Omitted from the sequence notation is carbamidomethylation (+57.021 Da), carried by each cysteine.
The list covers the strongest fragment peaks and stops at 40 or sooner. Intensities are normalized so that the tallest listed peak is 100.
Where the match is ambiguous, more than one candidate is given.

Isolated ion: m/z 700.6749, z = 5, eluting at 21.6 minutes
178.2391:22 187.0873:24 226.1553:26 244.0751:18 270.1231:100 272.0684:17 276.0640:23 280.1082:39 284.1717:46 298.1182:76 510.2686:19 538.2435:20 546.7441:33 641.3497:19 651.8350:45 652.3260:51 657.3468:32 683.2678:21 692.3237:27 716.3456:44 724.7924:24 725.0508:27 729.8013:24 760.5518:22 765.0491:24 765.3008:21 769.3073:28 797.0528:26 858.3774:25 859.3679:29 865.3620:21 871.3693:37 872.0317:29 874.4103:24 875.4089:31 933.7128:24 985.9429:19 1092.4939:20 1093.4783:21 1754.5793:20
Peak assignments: 284.17 (y2) | 510.27 (y4) | 858.38 (y7) | 1092.49 (y9) | 546.74 (y9²⁺) | 716.35 (y12²⁺) | 985.94 (y17²⁺) | 871.37 (y22³⁺) | 298.12 (b2) | 538.24 (y9-NH3²⁺) | 280.11 (b2-H2O) | 270.12 (a2)
Candidate: [-17.0265]-QWECDGENDCHDHSDEAPKNPHCTSPEHK [good, 90%]
Modified residues: cyclisation to pyroglutamate on the N-terminus; Elemental formula: C141H199N45O55S3; Calculated monoisotopic mass: 3498.3320 Da; Matched intensity: 40%; Backbone bonds with an ion: 8 of 28; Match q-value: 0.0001; Neutral mass: 3498.338 Da; Order not shown by the fragments: Q1-W2, E3-E7, N8-D12, H13-A17, P18-N20, P21-H22, C23-S25, P26-E27, H28-K29

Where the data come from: The sample was obtained from Mus musculus. The sample: strain: C57; material: sensorimotor cortex homogenate; treatment: alpha-synuclein preformed fibrils; time: 3 months post-injection; extract: phosphopeptide enrichment (PolyMAC). For digestion, trypsin was used. Acquisition details: instrument Orbitrap Fusion Lumos, fragmentation HCD.